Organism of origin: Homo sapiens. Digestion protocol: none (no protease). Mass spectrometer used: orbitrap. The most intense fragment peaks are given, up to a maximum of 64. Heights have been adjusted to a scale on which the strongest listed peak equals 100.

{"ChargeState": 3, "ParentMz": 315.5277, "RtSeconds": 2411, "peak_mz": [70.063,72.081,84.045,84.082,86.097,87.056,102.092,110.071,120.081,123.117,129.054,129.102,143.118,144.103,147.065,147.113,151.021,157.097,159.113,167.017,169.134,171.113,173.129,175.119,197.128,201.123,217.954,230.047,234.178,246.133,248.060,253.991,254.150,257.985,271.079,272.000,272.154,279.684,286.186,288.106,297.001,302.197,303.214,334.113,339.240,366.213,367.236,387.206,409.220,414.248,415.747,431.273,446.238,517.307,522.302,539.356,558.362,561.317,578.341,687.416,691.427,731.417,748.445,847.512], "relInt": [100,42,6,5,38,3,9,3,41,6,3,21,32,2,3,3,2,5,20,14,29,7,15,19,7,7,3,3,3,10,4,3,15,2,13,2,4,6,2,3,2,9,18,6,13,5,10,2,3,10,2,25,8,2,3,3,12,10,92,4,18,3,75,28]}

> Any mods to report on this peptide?
None to report.

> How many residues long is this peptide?
8 residues long.

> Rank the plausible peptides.
PVGIFQKR
Probability: 99%

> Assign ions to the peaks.
175.12 -> y1; 303.21 -> y2; 431.27 -> y3; 578.34 -> y4; 691.43 -> y5; 748.45 -> y6; 847.51 -> y7; 197.13 -> b2; 254.15 -> b3; 367.24 -> b4; 286.19 -> y2-NH3; 414.25 -> y3-NH3; 561.32 -> y4-NH3; 731.42 -> y6-NH3; 366.21 -> y6-NH3++; 415.75 -> y7-NH3++; 169.13 -> a2; 339.24 -> a4; 129.10 -> VG-CO internal; 143.12 -> GI-CO internal; 157.10 -> VG internal; 171.11 -> GI internal; 446.24 -> GIFQ internal; 70.06 -> imm. P; 72.08 -> imm. V; 84.05 -> imm. Q-NH3; 84.08 -> imm. K-NH3; 86.10 -> imm. L/I; 120.08 -> imm. F

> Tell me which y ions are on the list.
y1, y2, y3, y4, y5, y6 and y7.

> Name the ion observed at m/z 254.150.
For m/z 254.150, the assignment is b3: the first 3 residues (PVG), charge 1+.